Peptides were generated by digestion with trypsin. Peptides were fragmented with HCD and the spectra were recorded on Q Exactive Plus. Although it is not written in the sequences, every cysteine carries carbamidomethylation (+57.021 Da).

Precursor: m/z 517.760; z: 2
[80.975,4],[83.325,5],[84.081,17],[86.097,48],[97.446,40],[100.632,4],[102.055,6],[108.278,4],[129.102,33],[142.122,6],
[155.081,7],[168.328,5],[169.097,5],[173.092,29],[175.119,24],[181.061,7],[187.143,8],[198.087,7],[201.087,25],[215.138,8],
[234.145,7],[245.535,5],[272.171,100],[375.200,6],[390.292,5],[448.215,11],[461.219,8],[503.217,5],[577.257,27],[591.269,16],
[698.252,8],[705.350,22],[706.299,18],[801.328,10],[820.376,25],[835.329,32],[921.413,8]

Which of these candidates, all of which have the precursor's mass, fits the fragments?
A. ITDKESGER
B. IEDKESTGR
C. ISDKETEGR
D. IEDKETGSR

The peptide is ITDKESGER (A).

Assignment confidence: 0.99
Peak annotations: 175.119: y1; 448.215: y4; 577.257: y5; 705.350: y6; 820.376: y7; 921.413: y8; 461.219: y8++; 215.138: b2; 187.143: a2; 84.081: Imm-K-NH3; 86.097: Imm-L/I; 102.055: Imm-E